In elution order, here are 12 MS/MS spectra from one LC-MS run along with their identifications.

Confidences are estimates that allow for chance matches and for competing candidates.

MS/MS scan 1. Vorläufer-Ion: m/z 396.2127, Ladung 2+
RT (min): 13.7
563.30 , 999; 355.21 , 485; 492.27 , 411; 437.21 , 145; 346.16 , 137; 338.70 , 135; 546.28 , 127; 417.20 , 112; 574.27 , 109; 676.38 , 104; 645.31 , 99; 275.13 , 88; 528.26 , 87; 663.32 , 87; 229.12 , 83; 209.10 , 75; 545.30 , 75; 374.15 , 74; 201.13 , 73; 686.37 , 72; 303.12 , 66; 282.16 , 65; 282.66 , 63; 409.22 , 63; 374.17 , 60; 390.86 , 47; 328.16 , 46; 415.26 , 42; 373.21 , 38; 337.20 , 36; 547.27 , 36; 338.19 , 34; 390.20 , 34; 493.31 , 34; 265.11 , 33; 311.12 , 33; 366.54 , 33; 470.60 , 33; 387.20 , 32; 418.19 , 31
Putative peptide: DLAHHAK - confident, 99%
Bond coverage: 6 of 6
Observed mass: 790.411 Da
What each peak is:
563.30 , 999 y5+; 355.21 , 485 y3+; 492.27 , 411 y4+; 437.21 , 145 b4+; 346.16 , 137 internal AHH; 338.70 , 135 y6++; 546.28 , 127 ?; 417.20 , 112 internal AHHA; 574.27 , 109 b5+; 676.38 , 104 y6+; 645.31 , 99 b6+; 275.13 , 88 internal HH; 528.26 , 87 ?; 663.32 , 87 ?; 229.12 , 83 b2+; 209.10 , 75 internal AH; 545.30 , 75 ?; 374.15 , 74 ?; 201.13 , 73 a2+; 686.37 , 72 ?; 303.12 , 66 ?; 282.16 , 65 y5++; 282.66 , 63 ?; 409.22 , 63 a4+; 374.17 , 60 ?; 390.86 , 47 ?; 328.16 , 46 ?; 415.26 , 42 ?; 373.21 , 38 ?; 337.20 , 36 y3-H2O+; 547.27 , 36 ?; 338.19 , 34 ?; 390.20 , 34 ?; 493.31 , 34 ?; 265.11 , 33 ?; 311.12 , 33 ?; 366.54 , 33 ?; 470.60 , 33 ?; 387.20 , 32 precursor-H2O++; 418.19 , 31 ?

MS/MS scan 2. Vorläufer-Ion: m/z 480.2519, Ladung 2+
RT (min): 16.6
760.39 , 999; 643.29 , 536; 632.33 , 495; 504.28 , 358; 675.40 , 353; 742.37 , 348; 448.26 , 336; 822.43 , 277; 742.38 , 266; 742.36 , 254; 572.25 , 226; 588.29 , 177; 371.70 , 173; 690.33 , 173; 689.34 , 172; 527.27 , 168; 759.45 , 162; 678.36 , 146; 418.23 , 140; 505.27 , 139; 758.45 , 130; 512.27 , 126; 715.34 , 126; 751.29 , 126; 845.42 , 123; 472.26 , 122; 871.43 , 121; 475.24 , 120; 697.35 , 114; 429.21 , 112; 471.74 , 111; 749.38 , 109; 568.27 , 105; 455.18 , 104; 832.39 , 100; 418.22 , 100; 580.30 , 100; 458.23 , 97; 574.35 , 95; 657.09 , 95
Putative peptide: AQQQSEIR - fairly confident, 90%
Bond coverage: 3 of 7
Observed mass: 958.489 Da
What each peak is:
760.39 , 999 y6+; 643.29 , 536 ?; 632.33 , 495 y5+; 504.28 , 358 y4+; 675.40 , 353 ?; 742.37 , 348 ?; 448.26 , 336 ?; 822.43 , 277 ?; 742.38 , 266 y6-H2O+; 742.36 , 254 ?; 572.25 , 226 ?; 588.29 , 177 ?; 371.70 , 173 y6-H2O++; 690.33 , 173 ?; 689.34 , 172 ?; 527.27 , 168 ?; 759.45 , 162 ?; 678.36 , 146 ?; 418.23 , 140 ?; 505.27 , 139 ?; 758.45 , 130 ?; 512.27 , 126 ?; 715.34 , 126 ?; 751.29 , 126 ?; 845.42 , 123 ?; 472.26 , 122 ?; 871.43 , 121 y7-NH3+; 475.24 , 120 ?; 697.35 , 114 ?; 429.21 , 112 ?; 471.74 , 111 precursor-NH3++; 749.38 , 109 ?; 568.27 , 105 ?; 455.18 , 104 ?; 832.39 , 100 ?; 418.22 , 100 ?; 580.30 , 100 ?; 458.23 , 97 ?; 574.35 , 95 ?; 657.09 , 95 ?

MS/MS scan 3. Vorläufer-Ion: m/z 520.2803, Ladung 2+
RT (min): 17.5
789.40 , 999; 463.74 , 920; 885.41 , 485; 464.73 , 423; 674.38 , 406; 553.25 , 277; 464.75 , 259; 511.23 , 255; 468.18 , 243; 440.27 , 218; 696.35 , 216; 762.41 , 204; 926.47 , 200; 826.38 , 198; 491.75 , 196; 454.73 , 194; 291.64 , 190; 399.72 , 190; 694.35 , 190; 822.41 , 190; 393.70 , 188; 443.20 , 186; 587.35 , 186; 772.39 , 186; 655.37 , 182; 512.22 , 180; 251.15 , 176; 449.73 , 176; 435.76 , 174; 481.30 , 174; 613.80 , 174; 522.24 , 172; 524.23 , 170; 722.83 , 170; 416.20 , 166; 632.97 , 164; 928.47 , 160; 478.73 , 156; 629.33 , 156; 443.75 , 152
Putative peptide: IHDSQLQAK - confident, 99%
Bond coverage: 6 of 8
Observed mass: 1038.546 Da
What each peak is:
789.40 , 999 y7+; 463.74 , 920 y8++; 885.41 , 485 ?; 464.73 , 423 ?; 674.38 , 406 y6+; 553.25 , 277 ?; 464.75 , 259 ?; 511.23 , 255 ?; 468.18 , 243 internal HDSQ; 440.27 , 218 ?; 696.35 , 216 ?; 762.41 , 204 ?; 926.47 , 200 y8+; 826.38 , 198 ?; 491.75 , 196 ?; 454.73 , 194 y8-H2O++; 291.64 , 190 ?; 399.72 , 190 ?; 694.35 , 190 b6+; 822.41 , 190 b7+; 393.70 , 188 ?; 443.20 , 186 ?; 587.35 , 186 y5+; 772.39 , 186 y7-NH3+; 655.37 , 182 ?; 512.22 , 180 ?; 251.15 , 176 b2+; 449.73 , 176 ?; 435.76 , 174 ?; 481.30 , 174 ?; 613.80 , 174 ?; 522.24 , 172 ?; 524.23 , 170 ?; 722.83 , 170 ?; 416.20 , 166 ?; 632.97 , 164 ?; 928.47 , 160 ?; 478.73 , 156 ?; 629.33 , 156 ?; 443.75 , 152 ?

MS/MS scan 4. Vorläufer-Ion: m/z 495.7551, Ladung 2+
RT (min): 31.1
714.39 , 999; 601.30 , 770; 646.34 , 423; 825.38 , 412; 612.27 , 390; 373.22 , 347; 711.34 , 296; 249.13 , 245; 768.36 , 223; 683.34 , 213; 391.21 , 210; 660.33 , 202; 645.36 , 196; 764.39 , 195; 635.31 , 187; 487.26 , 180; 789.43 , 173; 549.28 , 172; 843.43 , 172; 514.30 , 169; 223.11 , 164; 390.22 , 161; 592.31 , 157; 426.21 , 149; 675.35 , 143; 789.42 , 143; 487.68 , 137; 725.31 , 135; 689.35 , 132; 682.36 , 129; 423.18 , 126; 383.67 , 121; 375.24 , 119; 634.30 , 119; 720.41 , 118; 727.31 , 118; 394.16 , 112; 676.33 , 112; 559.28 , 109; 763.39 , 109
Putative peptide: FELNNPTR - confident, 99%
Bond coverage: 5 of 7
Observed mass: 989.496 Da
What each peak is:
714.39 , 999 y6+; 601.30 , 770 y5+; 646.34 , 423 ?; 825.38 , 412 ?; 612.27 , 390 ?; 373.22 , 347 y3+; 711.34 , 296 ?; 249.13 , 245 a2+; 768.36 , 223 ?; 683.34 , 213 ?; 391.21 , 210 ?; 660.33 , 202 ?; 645.36 , 196 ?; 764.39 , 195 ?; 635.31 , 187 ?; 487.26 , 180 y4+; 789.43 , 173 ?; 549.28 , 172 ?; 843.43 , 172 y7+; 514.30 , 169 ?; 223.11 , 164 ?; 390.22 , 161 ?; 592.31 , 157 ?; 426.21 , 149 ?; 675.35 , 143 ?; 789.42 , 143 ?; 487.68 , 137 ?; 725.31 , 135 ?; 689.35 , 132 ?; 682.36 , 129 ?; 423.18 , 126 ?; 383.67 , 121 ?; 375.24 , 119 ?; 634.30 , 119 ?; 720.41 , 118 ?; 727.31 , 118 ?; 394.16 , 112 ?; 676.33 , 112 ?; 559.28 , 109 ?; 763.39 , 109 ?

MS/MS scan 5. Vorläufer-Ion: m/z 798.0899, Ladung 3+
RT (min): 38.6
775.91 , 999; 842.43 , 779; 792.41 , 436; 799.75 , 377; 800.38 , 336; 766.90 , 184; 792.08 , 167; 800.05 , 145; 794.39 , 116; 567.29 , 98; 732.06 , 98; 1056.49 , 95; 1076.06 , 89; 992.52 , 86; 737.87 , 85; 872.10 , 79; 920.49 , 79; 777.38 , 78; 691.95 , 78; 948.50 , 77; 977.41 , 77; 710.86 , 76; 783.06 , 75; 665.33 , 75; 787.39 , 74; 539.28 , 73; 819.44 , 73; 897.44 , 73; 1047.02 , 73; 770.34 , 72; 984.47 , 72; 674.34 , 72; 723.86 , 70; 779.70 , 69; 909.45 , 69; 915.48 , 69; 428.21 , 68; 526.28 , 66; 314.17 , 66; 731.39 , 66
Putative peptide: QLTLDRDPHGNVQVSLIETEK - fairly confident, 90%
Bond coverage: 5 of 20
Observed mass: 2391.248 Da
What each peak is:
775.91 , 999 y14++; 842.43 , 779 b7+; 792.41 , 436 precursor-NH3+++; 799.75 , 377 ?; 800.38 , 336 ?; 766.90 , 184 y14-H2O++; 792.08 , 167 precursor-H2O+++; 800.05 , 145 ?; 794.39 , 116 ?; 567.29 , 98 b10++; 732.06 , 98 ?; 1056.49 , 95 ?; 1076.06 , 89 y19++; 992.52 , 86 ?; 737.87 , 85 b13++; 872.10 , 79 ?; 920.49 , 79 ?; 777.38 , 78 ?; 691.95 , 78 ?; 948.50 , 77 ?; 977.41 , 77 ?; 710.86 , 76 ?; 783.06 , 75 ?; 665.33 , 75 b12-NH3++; 787.39 , 74 ?; 539.28 , 73 ?; 819.44 , 73 y7+; 897.44 , 73 ?; 1047.02 , 73 ?; 770.34 , 72 ?; 984.47 , 72 ?; 674.34 , 72 ?; 723.86 , 70 ?; 779.70 , 69 ?; 909.45 , 69 ?; 915.48 , 69 ?; 428.21 , 68 ?; 526.28 , 66 ?; 314.17 , 66 ?; 731.39 , 66 ?

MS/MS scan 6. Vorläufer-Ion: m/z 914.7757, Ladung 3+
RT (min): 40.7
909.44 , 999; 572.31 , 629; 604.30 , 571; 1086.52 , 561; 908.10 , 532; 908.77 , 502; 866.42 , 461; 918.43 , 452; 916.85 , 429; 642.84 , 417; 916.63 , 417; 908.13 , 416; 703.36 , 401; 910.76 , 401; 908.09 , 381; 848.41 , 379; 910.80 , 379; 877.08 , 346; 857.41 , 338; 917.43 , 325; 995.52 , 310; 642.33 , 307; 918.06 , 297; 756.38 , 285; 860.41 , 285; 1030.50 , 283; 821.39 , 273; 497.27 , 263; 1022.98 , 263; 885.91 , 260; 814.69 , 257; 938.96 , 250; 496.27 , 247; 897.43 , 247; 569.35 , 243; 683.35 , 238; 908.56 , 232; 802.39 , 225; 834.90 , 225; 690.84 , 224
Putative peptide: ISGSNIQSGKPVDIDSDYYVDLNDK - fairly confident, 90%
Bond coverage: 9 of 24
Observed mass: 2741.305 Da
What each peak is:
909.44 , 999 ?; 572.31 , 629 b6+; 604.30 , 571 y5+; 1086.52 , 561 ?; 908.10 , 532 ?; 908.77 , 502 precursor-H2O+++; 866.42 , 461 y7+; 918.43 , 452 ?; 916.85 , 429 ?; 642.84 , 417 b13++ 13C; 916.63 , 417 ?; 908.13 , 416 ?; 703.36 , 401 y6+; 910.76 , 401 ?; 908.09 , 381 ?; 848.41 , 379 y7-H2O+; 910.80 , 379 ?; 877.08 , 346 y24+++; 857.41 , 338 b17++; 917.43 , 325 ?; 995.52 , 310 ?; 642.33 , 307 b13++; 918.06 , 297 ?; 756.38 , 285 b15++; 860.41 , 285 ?; 1030.50 , 283 ?; 821.39 , 273 ?; 497.27 , 263 ?; 1022.98 , 263 ?; 885.91 , 260 y15++; 814.69 , 257 ?; 938.96 , 250 b18++; 496.27 , 247 ?; 897.43 , 247 ?; 569.35 , 243 ?; 683.35 , 238 b7-NH3+; 908.56 , 232 ?; 802.39 , 225 ?; 834.90 , 225 ?; 690.84 , 224 ?

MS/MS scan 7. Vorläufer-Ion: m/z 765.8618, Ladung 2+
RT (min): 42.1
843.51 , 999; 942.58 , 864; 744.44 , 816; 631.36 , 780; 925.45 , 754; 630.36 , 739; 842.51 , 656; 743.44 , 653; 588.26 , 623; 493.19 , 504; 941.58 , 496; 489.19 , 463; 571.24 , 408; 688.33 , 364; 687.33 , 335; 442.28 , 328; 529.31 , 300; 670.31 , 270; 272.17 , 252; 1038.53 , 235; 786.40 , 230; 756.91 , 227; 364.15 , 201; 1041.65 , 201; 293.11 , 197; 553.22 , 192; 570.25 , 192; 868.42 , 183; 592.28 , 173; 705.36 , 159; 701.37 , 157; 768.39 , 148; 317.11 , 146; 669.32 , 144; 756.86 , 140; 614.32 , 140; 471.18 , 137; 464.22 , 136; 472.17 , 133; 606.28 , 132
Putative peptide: AEYEIGYIQMEGK - confident, 99%
Bond coverage: 7 of 12
Observed mass: 1529.709 Da
What each peak is:
843.51 , 999 ?; 942.58 , 864 ?; 744.44 , 816 ?; 631.36 , 780 ?; 925.45 , 754 y8+; 630.36 , 739 ?; 842.51 , 656 ?; 743.44 , 653 ?; 588.26 , 623 b5-H2O+; 493.19 , 504 b4+; 941.58 , 496 ?; 489.19 , 463 ?; 571.24 , 408 ?; 688.33 , 364 y6-NH3+; 687.33 , 335 ?; 442.28 , 328 ?; 529.31 , 300 ?; 670.31 , 270 ?; 272.17 , 252 ?; 1038.53 , 235 y9+; 786.40 , 230 ?; 756.91 , 227 ?; 364.15 , 201 b3+; 1041.65 , 201 ?; 293.11 , 197 ?; 553.22 , 192 ?; 570.25 , 192 ?; 868.42 , 183 y7+; 592.28 , 173 y5+; 705.36 , 159 y6+; 701.37 , 157 ?; 768.39 , 148 ?; 317.11 , 146 ?; 669.32 , 144 ?; 756.86 , 140 precursor-H2O++; 614.32 , 140 ?; 471.18 , 137 ?; 464.22 , 136 y4+; 472.17 , 133 ?; 606.28 , 132 b5+
Apparently also in the isolation window: TANSDVVVITSGIPR [z=2] - 272.17 [y2+]; 442.28 [y4+]; 489.19 [b5+]; 529.31 [y5+]; 630.36 [y6+]; 687.33 [b7+]; 743.44 [y7+]; 786.40 [b8+]; 842.51 [y8+]; 941.58 [y9+]

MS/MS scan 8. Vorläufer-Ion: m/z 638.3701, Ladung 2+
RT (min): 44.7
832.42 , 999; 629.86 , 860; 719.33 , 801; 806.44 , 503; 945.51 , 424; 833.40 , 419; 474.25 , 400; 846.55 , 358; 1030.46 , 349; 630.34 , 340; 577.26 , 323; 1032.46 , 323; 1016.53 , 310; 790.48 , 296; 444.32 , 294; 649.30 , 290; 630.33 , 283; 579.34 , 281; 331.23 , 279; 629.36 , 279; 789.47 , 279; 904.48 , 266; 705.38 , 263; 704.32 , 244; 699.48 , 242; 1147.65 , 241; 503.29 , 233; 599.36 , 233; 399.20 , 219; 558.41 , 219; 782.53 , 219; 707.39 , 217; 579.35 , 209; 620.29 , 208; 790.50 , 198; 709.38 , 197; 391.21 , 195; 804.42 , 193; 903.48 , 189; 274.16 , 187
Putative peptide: KDGEFAAIIALK - confident, 99%
Bond coverage: 7 of 11
Observed mass: 1274.726 Da
What each peak is:
832.42 , 999 b8+; 629.86 , 860 precursor-NH3++; 719.33 , 801 b7+; 806.44 , 503 ?; 945.51 , 424 b9+; 833.40 , 419 ?; 474.25 , 400 ?; 846.55 , 358 y8+; 1030.46 , 349 ?; 630.34 , 340 ?; 577.26 , 323 b5+; 1032.46 , 323 ?; 1016.53 , 310 b10+; 790.48 , 296 ?; 444.32 , 294 y4+; 649.30 , 290 ?; 630.33 , 283 ?; 579.34 , 281 ?; 331.23 , 279 y3+; 629.36 , 279 precursor-H2O++; 789.47 , 279 ?; 904.48 , 266 ?; 705.38 , 263 ?; 704.32 , 244 ?; 699.48 , 242 y7+; 1147.65 , 241 y11+; 503.29 , 233 ?; 599.36 , 233 ?; 399.20 , 219 ?; 558.41 , 219 ?; 782.53 , 219 ?; 707.39 , 217 ?; 579.35 , 209 ?; 620.29 , 208 ?; 790.50 , 198 ?; 709.38 , 197 ?; 391.21 , 195 ?; 804.42 , 193 ?; 903.48 , 189 ?; 274.16 , 187 ?

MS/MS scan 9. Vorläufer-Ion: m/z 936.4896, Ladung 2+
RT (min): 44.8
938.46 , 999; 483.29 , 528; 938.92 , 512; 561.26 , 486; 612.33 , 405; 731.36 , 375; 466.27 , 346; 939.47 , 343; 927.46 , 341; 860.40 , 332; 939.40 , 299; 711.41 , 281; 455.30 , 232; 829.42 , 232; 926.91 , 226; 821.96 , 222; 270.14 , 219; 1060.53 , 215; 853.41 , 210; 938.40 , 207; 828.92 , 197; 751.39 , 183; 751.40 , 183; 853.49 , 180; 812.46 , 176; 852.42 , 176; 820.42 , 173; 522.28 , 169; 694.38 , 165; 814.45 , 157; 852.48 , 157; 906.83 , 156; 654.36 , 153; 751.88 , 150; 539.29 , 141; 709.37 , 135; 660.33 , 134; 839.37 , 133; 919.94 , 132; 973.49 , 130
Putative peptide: LGVNVEVTSLEAVNDANK - confident, 99%
Bond coverage: 9 of 17
Observed mass: 1870.965 Da
What each peak is:
938.46 , 999 ?; 483.29 , 528 b5+; 938.92 , 512 ?; 561.26 , 486 y5+; 612.33 , 405 b6+; 731.36 , 375 y7+; 466.27 , 346 b5-NH3+; 939.47 , 343 ?; 927.46 , 341 ?; 860.40 , 332 y8+; 939.40 , 299 ?; 711.41 , 281 b7+; 455.30 , 232 a5+; 829.42 , 232 ?; 926.91 , 226 ?; 821.96 , 222 ?; 270.14 , 219 ?; 1060.53 , 215 y10+; 853.41 , 210 ?; 938.40 , 207 ?; 828.92 , 197 ?; 751.39 , 183 ?; 751.40 , 183 ?; 853.49 , 180 ?; 812.46 , 176 b8+; 852.42 , 176 ?; 820.42 , 173 ?; 522.28 , 169 ?; 694.38 , 165 b7-NH3+; 814.45 , 157 ?; 852.48 , 157 ?; 906.83 , 156 ?; 654.36 , 153 ?; 751.88 , 150 ?; 539.29 , 141 ?; 709.37 , 135 ?; 660.33 , 134 y6+; 839.37 , 133 ?; 919.94 , 132 ?; 973.49 , 130 y9+

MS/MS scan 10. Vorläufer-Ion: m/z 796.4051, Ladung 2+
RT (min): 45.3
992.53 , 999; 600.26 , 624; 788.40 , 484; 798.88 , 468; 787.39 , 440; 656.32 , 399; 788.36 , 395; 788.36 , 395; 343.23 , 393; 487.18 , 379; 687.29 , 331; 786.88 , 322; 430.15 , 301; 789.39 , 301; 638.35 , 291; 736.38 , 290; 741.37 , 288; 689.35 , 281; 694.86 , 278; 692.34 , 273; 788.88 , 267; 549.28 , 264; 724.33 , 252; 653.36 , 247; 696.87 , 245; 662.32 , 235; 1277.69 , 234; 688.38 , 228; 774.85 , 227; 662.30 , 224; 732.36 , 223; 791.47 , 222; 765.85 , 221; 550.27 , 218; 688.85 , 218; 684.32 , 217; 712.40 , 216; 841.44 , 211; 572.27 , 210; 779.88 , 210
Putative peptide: DAQDGISNTFSIVPK - confident, 99%
Bond coverage: 7 of 14
Observed mass: 1590.796 Da
What each peak is:
992.53 , 999 y9+; 600.26 , 624 b6+; 788.40 , 484 ?; 798.88 , 468 ?; 787.39 , 440 precursor-H2O++; 656.32 , 399 ?; 788.36 , 395 ?; 788.36 , 395 ?; 343.23 , 393 y3+; 487.18 , 379 b5+; 687.29 , 331 b7+; 786.88 , 322 ?; 430.15 , 301 b4+; 789.39 , 301 ?; 638.35 , 291 ?; 736.38 , 290 ?; 741.37 , 288 ?; 689.35 , 281 ?; 694.86 , 278 y13-NH3++; 692.34 , 273 ?; 788.88 , 267 ?; 549.28 , 264 ?; 724.33 , 252 ?; 653.36 , 247 ?; 696.87 , 245 ?; 662.32 , 235 ?; 1277.69 , 234 y12+; 688.38 , 228 ?; 774.85 , 227 ?; 662.30 , 224 ?; 732.36 , 223 ?; 791.47 , 222 y7+; 765.85 , 221 ?; 550.27 , 218 ?; 688.85 , 218 ?; 684.32 , 217 ?; 712.40 , 216 ?; 841.44 , 211 ?; 572.27 , 210 a6+; 779.88 , 210 ?

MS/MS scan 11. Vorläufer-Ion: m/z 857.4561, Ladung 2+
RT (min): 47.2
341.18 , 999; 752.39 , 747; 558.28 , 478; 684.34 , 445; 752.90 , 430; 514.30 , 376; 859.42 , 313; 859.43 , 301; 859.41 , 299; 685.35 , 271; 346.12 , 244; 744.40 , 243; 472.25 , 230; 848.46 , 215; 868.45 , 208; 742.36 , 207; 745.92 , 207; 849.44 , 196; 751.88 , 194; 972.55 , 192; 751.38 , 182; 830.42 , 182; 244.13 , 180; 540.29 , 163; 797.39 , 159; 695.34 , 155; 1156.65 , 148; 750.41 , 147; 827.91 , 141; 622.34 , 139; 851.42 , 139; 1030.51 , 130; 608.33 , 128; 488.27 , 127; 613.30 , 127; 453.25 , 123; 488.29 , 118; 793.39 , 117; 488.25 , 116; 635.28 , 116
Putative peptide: IVEESPSPFLTPELR - fairly confident, 90%
Bond coverage: 5 of 14
Observed mass: 1712.898 Da
What each peak is:
341.18 , 999 ?; 752.39 , 747 ?; 558.28 , 478 b5+; 684.34 , 445 ?; 752.90 , 430 ?; 514.30 , 376 y4+; 859.42 , 313 ?; 859.43 , 301 ?; 859.41 , 299 ?; 685.35 , 271 ?; 346.12 , 244 ?; 744.40 , 243 ?; 472.25 , 230 ?; 848.46 , 215 precursor-H2O++; 868.45 , 208 ?; 742.36 , 207 b7+; 745.92 , 207 ?; 849.44 , 196 ?; 751.88 , 194 y13++ 13C; 972.55 , 192 y8+; 751.38 , 182 y13++; 830.42 , 182 ?; 244.13 , 180 ?; 540.29 , 163 ?; 797.39 , 159 ?; 695.34 , 155 ?; 1156.65 , 148 y10+; 750.41 , 147 ?; 827.91 , 141 ?; 622.34 , 139 y11++; 851.42 , 139 ?; 1030.51 , 130 ?; 608.33 , 128 ?; 488.27 , 127 ?; 613.30 , 127 ?; 453.25 , 123 ?; 488.29 , 118 ?; 793.39 , 117 ?; 488.25 , 116 ?; 635.28 , 116 ?

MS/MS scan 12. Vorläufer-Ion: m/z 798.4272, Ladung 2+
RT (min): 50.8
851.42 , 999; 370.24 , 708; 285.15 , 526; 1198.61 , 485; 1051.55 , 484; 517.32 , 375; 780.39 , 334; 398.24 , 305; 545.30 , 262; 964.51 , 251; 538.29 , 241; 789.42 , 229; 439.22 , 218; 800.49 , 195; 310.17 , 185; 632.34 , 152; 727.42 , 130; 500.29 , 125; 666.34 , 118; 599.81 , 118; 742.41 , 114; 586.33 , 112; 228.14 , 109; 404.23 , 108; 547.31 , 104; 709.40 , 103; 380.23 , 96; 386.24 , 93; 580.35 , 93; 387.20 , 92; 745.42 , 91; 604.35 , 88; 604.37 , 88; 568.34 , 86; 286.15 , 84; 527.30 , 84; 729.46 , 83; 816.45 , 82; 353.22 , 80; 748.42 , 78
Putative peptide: GGIGIFSIANQVEYK - confident, 99%
Bond coverage: 11 of 14
Observed mass: 1594.840 Da
What each peak is:
851.42 , 999 y7+; 370.24 , 708 a5+; 285.15 , 526 b4+; 1198.61 , 485 y10+; 1051.55 , 484 y9+; 517.32 , 375 ?; 780.39 , 334 y6+; 398.24 , 305 b5+; 545.30 , 262 b6+; 964.51 , 251 y8+; 538.29 , 241 y4+; 789.42 , 229 precursor-H2O++; 439.22 , 218 y3+; 800.49 , 195 ?; 310.17 , 185 y2+; 632.34 , 152 b7+; 727.42 , 130 b8-H2O+; 500.29 , 125 ?; 666.34 , 118 y5+; 599.81 , 118 y10++; 742.41 , 114 ?; 586.33 , 112 ?; 228.14 , 109 b3+; 404.23 , 108 ?; 547.31 , 104 ?; 709.40 , 103 ?; 380.23 , 96 b5-H2O+; 386.24 , 93 ?; 580.35 , 93 ?; 387.20 , 92 ?; 745.42 , 91 b8+; 604.35 , 88 ?; 604.37 , 88 ?; 568.34 , 86 ?; 286.15 , 84 ?; 527.30 , 84 b6-H2O+; 729.46 , 83 ?; 816.45 , 82 b9+; 353.22 , 80 ?; 748.42 , 78 ?

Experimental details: Sample source (organism): Phocaeicola dorei CL02T00C15. The study asks how Bacteroides species change Clostridioides difficile toxin expression in mixed biofilms. Proteomics compares Phocaeicola (Bacteroides) dorei biofilms grown alone with biofilms co-cultured with C. difficile, three biological replicates each. Peptides were produced with trypsin as the protease. What were the spectra measured on? timsTOF Pro.